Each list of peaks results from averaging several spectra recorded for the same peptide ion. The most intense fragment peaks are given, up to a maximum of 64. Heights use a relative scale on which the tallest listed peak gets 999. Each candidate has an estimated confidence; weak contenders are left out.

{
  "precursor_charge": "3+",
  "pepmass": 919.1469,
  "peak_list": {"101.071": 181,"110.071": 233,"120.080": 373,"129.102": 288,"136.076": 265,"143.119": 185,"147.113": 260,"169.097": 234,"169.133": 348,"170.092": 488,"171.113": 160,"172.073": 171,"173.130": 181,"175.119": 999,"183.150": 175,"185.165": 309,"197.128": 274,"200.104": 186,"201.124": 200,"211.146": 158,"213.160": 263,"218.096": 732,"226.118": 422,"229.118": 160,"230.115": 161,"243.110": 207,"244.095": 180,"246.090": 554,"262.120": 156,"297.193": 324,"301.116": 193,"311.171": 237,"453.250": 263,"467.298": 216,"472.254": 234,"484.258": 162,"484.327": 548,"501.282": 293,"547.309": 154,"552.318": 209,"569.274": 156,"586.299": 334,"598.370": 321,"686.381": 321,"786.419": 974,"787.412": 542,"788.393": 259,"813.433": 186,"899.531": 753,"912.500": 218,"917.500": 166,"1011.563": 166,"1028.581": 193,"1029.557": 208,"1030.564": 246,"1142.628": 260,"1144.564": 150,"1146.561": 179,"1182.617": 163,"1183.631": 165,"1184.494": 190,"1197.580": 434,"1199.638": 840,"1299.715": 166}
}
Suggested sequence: AGVPAGVFNVVTGSAGAVGN[Deamidated]ELTSN[Deamidated]PLVR - strong
PTMs: deamidation on N20 and deamidation on N25
Species: Escherichia coli
Order not fixed by the main ion series: A1-G6, F8-N9, T12-G19, E21-L22, S24-N25, P26-V28
Ion assignments:
| m/z | ion |
|---|---|
| 175.12 | y1+ |
| 484.33 | y4+ |
| 686.38 | y6+ |
| 787.41 | y7+ |
| 1029.56 | y9+ |
| 1144.56 | y10+ |
| 453.25 | b6+ |
| 552.32 | b7+ |
| 813.43 | b9+ |
| 912.50 | b10+ |
| 1011.56 | b11+ |
| 467.30 | y4-NH3+ |
| 1183.63 | y11-H2O+ |
| 101.07 | a2+ |
| 200.10 | int(AGA) |
| 226.12 | int(PAG) |
| 472.25 | int(PAGVF) |
| 586.30 | int(PAGVFN) |
| 120.08 | imm F |
| 1030.56 | y9+ M+1 |

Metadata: The sample originates from Escherichia coli. Fragmentation was carried out by HCD.